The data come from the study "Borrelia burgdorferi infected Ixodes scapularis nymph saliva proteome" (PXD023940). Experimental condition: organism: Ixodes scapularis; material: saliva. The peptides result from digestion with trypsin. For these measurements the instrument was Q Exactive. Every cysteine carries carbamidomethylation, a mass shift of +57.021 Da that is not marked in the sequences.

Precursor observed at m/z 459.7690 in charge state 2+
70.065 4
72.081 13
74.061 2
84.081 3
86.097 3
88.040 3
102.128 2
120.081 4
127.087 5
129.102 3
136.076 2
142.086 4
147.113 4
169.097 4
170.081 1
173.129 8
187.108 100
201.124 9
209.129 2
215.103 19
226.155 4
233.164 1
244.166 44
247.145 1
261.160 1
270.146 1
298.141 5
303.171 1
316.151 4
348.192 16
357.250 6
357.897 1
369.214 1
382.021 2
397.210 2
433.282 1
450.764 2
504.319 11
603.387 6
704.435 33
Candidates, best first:
1) DVTVFLPK - 99%
Modifications: none; Calculated monoisotopic mass: 917.5222 Da; Mass error: +1.3 ppm; Share of listed intensity explained: 92%; Bonds covered: 6 of 7; Precursor neutral mass: 917.523 Da; Order taken from the database: D1-V2
Fragment assignments: immonium P (70.065); immonium V (72.081); immonium T (74.061); immonium K-NH3 (84.081); immonium L/I (86.097); a1 (88.040); immonium F (120.081); y1-H2O (129.102); y1 (147.113); internal VT-CO (173.129); a2 (187.108); internal VT (201.124); b2 (215.103); y2-H2O (226.155); internal FL-CO (233.164); y2 (244.166); internal VF (247.145); internal FL (261.160); b3-H2O (298.141); b3 (316.151); internal TVF (348.192); y3 (357.250); b4-H2O (397.210); parent-H2O(2+) (450.764); y4 (504.319); y5 (603.387); y6 (704.435)